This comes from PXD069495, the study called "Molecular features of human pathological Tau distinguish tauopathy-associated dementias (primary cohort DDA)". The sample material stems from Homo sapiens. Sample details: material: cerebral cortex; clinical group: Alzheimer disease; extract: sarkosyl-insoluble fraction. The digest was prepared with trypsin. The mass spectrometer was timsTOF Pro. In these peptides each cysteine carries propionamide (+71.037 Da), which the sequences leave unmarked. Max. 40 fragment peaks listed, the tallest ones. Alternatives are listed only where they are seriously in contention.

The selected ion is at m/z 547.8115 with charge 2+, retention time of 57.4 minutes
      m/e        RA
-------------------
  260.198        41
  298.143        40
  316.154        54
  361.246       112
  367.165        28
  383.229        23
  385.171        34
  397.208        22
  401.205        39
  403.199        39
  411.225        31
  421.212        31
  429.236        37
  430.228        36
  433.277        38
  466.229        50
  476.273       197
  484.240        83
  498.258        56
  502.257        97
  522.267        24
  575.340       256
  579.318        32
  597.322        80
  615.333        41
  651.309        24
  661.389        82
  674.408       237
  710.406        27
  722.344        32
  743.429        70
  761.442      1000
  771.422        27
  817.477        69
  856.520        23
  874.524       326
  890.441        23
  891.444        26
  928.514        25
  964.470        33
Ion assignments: 260.198 [y2] | 361.246 [y3] | 476.273 [y4] | 575.340 [y5] | 674.408 [y6] | 761.442 [y7] | 874.524 [y8] | 421.212 [b4] | 743.429 [y7-H2O] | 856.520 [y8-H2O] | 403.199 [b4-H2O] | 401.205 [SVVD internal] | 429.236 [VDTL internal]
Interpretation: GYISVVDTLK
Probability correct: 0.99
Mods: none
Formula: C50H83N11O16
Calculated monoisotopic mass: 1093.6019 Da
Explained intensity: 68%
Cleavages seen: 7 of 9
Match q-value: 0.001
Termini: one end was not made by the enzyme